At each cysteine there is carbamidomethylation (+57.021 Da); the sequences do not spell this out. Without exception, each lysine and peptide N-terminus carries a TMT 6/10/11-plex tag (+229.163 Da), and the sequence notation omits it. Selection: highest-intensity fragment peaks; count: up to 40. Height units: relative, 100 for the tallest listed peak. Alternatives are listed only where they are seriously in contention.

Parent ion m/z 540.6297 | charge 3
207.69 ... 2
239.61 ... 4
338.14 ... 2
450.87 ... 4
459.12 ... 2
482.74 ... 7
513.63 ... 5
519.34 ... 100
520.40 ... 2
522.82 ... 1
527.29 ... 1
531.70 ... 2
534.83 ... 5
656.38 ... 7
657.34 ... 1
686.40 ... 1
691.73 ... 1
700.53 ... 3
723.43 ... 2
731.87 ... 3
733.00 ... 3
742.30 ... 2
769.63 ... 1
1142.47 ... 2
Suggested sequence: none found
Observed mass: 1618.867 Da

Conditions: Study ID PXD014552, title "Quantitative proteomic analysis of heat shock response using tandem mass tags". The sample analysed here came from Saccharomyces cerevisiae. Sample details: run type: fraction series; method: TMT 2-plex, multinotch SPS-MS3, Orbitrap Fusion; fraction: super-fraction 7. Fragment tolerance: 0.5 m/z.